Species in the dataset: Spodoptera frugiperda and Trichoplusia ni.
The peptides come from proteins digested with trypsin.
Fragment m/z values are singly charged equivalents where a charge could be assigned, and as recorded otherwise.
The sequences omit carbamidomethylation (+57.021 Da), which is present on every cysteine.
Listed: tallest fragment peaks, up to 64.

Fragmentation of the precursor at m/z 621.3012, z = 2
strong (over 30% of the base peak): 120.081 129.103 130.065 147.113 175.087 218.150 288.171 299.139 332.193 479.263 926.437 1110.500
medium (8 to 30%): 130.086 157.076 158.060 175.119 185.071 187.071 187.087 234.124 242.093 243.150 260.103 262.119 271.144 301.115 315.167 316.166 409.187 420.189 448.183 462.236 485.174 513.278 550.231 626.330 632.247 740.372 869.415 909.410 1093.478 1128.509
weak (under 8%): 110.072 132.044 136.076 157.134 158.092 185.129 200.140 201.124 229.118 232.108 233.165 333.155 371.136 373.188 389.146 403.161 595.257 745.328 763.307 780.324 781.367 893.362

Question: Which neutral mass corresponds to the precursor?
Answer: 1240.588 Da. Working: subtract the proton mass 1.00728 from the m/z, then multiply by 2.

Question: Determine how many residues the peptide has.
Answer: 10 residues in total.

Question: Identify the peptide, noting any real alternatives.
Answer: LW[Oxidation]GENFFNAK
How sure: probable

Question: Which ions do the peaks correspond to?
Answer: y1 at 147.113, y2 at 218.150, y3 at 332.193, y4 at 479.263, y5 at 626.330, y6 at 740.372, y7 at 869.415, y8 at 926.437, y9 at 1128.509, b2 at 316.166, b3 at 373.188, y1-H2O at 129.103, y1-NH3 at 130.086, y2-H2O at 200.140, y2-NH3 at 201.124, y3-NH3 at 315.167, y4-NH3 at 462.236, y8-NH3 at 909.410, y9-H2O at 1110.500, b6-H2O at 745.328, a2 at 288.171, GE internal at 187.071, W[Oxidation]G-CO internal at 232.108, NF-CO internal at 234.124, W[Oxidation]G internal at 260.103, NF internal at 262.119, GEN internal at 301.115, FNA internal at 333.155, W[Oxidation]GE-H2O internal at 371.136, W[Oxidation]GE internal at 389.146, NFF internal at 409.187, GENF internal at 448.183, F immonium at 120.081

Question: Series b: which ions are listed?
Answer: b2 and b3.